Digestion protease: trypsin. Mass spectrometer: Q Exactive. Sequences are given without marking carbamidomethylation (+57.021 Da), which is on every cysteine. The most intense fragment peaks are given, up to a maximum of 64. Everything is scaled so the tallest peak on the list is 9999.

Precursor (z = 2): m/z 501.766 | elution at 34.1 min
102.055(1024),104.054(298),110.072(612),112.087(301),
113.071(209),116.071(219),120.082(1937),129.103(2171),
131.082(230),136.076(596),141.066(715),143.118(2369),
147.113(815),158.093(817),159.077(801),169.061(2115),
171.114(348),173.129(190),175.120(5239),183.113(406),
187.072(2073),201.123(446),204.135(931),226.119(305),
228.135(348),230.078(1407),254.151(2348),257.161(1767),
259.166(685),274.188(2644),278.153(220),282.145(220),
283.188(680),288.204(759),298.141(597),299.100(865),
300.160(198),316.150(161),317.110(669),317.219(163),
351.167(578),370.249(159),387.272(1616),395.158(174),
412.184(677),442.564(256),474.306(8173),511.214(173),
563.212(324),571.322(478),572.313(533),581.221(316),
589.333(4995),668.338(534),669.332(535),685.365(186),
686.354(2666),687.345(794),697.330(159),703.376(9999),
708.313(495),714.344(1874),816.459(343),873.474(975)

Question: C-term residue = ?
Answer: Arginine (R)

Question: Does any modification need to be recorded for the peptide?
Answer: None to report.

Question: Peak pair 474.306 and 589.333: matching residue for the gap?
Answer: A difference of 115.027 is observed; it matches aspartate (D), residue mass 115.027.

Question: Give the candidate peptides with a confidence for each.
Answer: EGINDSIVR [secure, 99%]

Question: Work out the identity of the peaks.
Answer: a1 = 102.055, imm(R-17) = 112.087, internal-GI-28 = 143.118, y1-17 = 158.093, a2 = 159.077, b2-18 = 169.061, internal-GI = 171.114, internal-SI-28 = 173.129, y1 = 175.120, internal-SI-18 = 183.113, b2 = 187.072, internal-SI = 201.123, internal-IN = 228.135, internal-ND = 230.078, y2-17 = 257.161, y2 = 274.188, b3-18 = 282.145, internal-DSI-18 = 298.141, internal-NDS-18 = 299.100, b3 = 300.160, internal-DSI = 316.150, internal-NDS = 317.110, y3-17 = 370.249, y3 = 387.272, y4 = 474.306, b5-18 = 511.214, y5-18 = 571.322, y5 = 589.333, y6-18 = 685.365, y6-17 = 686.354, y6 = 703.376, y7 = 816.459, y8 = 873.474

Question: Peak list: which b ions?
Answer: b2 and b3.

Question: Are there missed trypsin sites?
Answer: No site was missed.

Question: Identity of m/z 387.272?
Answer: The peak at m/z 387.272 comes from y3, that is, the last 3 residues (IVR), charge 1+.